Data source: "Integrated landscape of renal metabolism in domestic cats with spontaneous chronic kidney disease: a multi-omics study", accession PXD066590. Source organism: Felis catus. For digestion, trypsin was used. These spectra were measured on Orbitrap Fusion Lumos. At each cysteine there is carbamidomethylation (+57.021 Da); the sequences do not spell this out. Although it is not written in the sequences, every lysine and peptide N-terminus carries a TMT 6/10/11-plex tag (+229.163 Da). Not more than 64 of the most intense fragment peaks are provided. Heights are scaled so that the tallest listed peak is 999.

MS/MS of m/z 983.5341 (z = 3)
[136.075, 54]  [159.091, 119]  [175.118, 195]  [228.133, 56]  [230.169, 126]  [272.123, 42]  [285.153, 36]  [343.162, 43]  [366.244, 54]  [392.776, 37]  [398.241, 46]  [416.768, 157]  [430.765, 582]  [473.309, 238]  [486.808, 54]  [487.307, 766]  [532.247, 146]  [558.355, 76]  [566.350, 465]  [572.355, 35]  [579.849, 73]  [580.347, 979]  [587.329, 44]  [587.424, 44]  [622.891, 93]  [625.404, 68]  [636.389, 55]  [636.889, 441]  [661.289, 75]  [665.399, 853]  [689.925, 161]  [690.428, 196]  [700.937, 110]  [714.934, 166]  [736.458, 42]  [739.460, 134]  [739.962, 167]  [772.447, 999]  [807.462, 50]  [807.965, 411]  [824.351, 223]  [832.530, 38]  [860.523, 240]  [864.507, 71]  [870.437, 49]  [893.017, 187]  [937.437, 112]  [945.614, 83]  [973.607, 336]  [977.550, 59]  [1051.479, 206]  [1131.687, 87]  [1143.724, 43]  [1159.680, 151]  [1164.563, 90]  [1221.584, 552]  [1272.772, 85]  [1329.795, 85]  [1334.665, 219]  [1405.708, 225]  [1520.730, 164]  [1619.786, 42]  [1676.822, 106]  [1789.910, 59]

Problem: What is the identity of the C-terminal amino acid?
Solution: Arginine (R).

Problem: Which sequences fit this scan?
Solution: KGSELWLGVDALGLNIYEQNDR - high

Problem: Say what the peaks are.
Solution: 175.12 y1+ +R; 532.25 y4+ +QND; 661.29 y5+ +E; 824.35 y6+ +Y; 937.44 y7+ +I; 1051.48 y8+ +N; 1164.56 y9+ +L; 1221.58 y10+ +G; 1334.67 y11+ +L; 1405.71 y12+ +A; 1520.73 y13+ +D; 1619.79 y14+ +V; 1676.82 y15+ +G; 1789.91 y16+ +L; 587.42 b1+ +K; 366.24 b3++ +GS; 860.52 b4+ +E; 430.77 b4++; 973.61 b5+ +L; 487.31 b5++; 1159.68 b6+ +W; 580.35 b6++; 1272.77 b7+ +L; 636.89 b7++; 1329.80 b8+ +G; 665.40 b8++; 714.93 b9++ +V; 772.45 b10++ +D; 807.97 b11++ +A; 864.51 b12++ +L; 893.02 b13++ +G; 832.53 a4+; 945.61 a5+; 1131.69 a6+; 228.13 int. LN; 272.12 int. GVD; 285.15 int. GLN; 343.16 int. GVDA; 398.24 int. LGLN; 136.08 imm Y; 159.09 imm W; 230.17 cleaved tag

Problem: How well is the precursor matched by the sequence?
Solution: Computed m/z 983.5342, giving -0.2 ppm error.